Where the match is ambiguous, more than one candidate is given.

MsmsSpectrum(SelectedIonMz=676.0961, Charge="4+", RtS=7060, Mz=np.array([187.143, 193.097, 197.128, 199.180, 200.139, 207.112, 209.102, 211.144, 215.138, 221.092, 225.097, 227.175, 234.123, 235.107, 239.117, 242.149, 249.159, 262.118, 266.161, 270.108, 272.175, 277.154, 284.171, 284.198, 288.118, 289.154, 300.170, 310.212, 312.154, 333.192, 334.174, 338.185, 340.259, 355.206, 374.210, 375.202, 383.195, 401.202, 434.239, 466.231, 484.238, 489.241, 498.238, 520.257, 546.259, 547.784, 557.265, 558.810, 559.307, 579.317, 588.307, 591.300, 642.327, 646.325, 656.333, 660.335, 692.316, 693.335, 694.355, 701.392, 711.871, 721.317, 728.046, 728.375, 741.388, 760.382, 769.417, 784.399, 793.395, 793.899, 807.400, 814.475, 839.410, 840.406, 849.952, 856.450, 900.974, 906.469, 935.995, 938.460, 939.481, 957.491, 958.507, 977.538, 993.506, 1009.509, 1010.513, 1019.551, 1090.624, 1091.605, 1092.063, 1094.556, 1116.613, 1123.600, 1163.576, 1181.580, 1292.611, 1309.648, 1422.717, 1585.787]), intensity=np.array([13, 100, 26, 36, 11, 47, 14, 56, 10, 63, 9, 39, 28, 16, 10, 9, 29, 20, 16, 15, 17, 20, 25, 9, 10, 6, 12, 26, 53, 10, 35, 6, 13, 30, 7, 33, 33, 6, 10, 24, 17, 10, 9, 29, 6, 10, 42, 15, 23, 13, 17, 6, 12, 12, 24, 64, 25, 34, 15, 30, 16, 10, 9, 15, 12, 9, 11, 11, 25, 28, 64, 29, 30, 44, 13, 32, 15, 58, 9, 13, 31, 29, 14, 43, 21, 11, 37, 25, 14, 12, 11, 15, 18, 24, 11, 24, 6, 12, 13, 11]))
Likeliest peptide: GYIWPVDATLYLQSHTSLVSDAHK - high
Mods: none
Precursor mass error: +0.2 ppm
Share of listed intensity explained: 40%
Cleavages seen: 18 of 23
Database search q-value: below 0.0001
Stretches of unproven order: G1-Y2, P5-V6, A8-T9, S20-D21, H23-K24
Peak identities:
a2	193.097
b2	221.092
y2-H2O	266.161
int(DAT-H2O)	270.108
y2	284.171
int(DAT)	288.118
int(PVD)	312.154
b3	334.174
y3-NH3	338.185
y3	355.206
int(DATL)	401.202
int(PVDAT)	484.238
b4	520.257
y10++	547.784
y5	557.265
y11++	591.300
y12-H2O++	646.325
y6	656.333
y13++	711.871
y20+++	728.046
y20+++ isotope	728.375
y7	769.417
y14-H2O++	784.399
y14++	793.395
y14++ isotope	793.899
y8-NH3	839.410
y15++	849.952
y8	856.450
y17++	935.995
y9-H2O	939.481
y9	957.491
y18++	993.506
y10	1094.556
y11-H2O	1163.576
y11	1181.580
y12-NH3	1292.611
y12	1309.648
y13	1422.717
y14	1585.787
Apparently also in the isolation window: NFLYILVDAQR [z=2] - b2 262.118, b3 375.202, y4 489.241, y5 588.307, y6 701.392, y7 814.475, y8 977.538, y9 1090.624

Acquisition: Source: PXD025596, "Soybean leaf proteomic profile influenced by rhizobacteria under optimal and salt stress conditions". The material is from Glycine max. Sample conditions: material: leaf; setting: growth chamber, vermiculite; time: 28 days after planting. Proteins were subjected to digestion with trypsin. The instrument in this experiment was Q Exactive HF.